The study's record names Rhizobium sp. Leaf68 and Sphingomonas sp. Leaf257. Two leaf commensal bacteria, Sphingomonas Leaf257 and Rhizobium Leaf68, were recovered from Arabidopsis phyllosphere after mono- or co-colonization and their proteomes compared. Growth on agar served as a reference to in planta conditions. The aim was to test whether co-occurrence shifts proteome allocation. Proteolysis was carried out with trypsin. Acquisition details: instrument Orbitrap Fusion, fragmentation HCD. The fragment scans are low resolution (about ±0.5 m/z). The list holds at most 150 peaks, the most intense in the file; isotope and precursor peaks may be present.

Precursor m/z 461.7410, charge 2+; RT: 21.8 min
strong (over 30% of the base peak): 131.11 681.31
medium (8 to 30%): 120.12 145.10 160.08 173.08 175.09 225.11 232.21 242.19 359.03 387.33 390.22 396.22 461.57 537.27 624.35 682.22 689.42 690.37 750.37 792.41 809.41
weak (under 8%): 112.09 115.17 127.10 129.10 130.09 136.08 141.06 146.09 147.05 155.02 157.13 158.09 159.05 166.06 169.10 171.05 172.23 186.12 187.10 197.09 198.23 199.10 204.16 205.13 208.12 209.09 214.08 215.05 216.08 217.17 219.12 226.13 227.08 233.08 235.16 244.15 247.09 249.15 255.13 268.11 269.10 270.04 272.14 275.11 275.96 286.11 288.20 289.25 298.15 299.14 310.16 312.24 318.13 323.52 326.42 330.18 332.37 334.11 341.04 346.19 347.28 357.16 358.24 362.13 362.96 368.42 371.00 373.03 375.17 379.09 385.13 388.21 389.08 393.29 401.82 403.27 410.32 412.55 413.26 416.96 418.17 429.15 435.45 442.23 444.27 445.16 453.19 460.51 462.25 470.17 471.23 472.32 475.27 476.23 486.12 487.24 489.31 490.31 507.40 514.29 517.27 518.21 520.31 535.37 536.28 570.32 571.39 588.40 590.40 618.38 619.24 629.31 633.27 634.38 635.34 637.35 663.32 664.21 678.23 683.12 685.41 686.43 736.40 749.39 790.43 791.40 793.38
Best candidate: LQGSFTNR
Certainty: 99%
Modified residues: none; Elemental formula: C39H63N13O13; Monoisotopic mass: 921.4668 Da; Intensity explained: 37%; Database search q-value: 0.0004; Order taken from the database: none
Identified fragments:
- Imm-F, 120.12
- y1-17, 158.09
- y1, 175.09
- b2-17, 225.11
- b2, 242.19
- y2-17, 272.14
- b3, 299.14
- y3, 390.22
- y7-18^2, 396.22
- y4-17, 520.31
- y4, 537.27
- y5, 624.35
- b6, 634.38
- b6 isotope, 635.34
- y6-18, 663.32
- y6, 681.31
- y6 isotope, 682.22
- y7-18, 791.40
- y7-17, 792.41
- y7-17 isotope, 793.38
- y7, 809.41